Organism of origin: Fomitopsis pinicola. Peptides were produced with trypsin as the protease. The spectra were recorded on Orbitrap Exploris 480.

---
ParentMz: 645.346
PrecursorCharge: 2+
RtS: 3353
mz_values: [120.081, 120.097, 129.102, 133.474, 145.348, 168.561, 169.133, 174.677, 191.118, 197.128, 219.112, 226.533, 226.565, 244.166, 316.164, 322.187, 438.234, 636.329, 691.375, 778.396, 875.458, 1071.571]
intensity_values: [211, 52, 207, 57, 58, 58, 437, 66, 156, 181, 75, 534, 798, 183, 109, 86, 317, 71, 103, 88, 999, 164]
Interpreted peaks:
- 691.38: y7
- 778.40: y8 +S
- 875.46: y9 +P
- 438.23: y9²⁺
- 1071.57: y11 +PV
- 219.11: b2 +AF
- 316.16: b3 +P
- 191.12: a2
- 636.33: precursor-H2O²⁺
- 169.13: PV-CO internal
- 197.13: PV internal
- 120.08: immonium F
Rank 1: AFPVPSSLASSAR (confidence 0.90)
PTMs: none
Molecular formula: C57H92N16O18
Theoretical neutral mass: 1288.6776 Da
Share of listed intensity explained: 58%
Source protein: Phospho-2-dehydro-3-deoxyheptonate aldolase (FOMPIDRAFT_1036613, S8E8A3)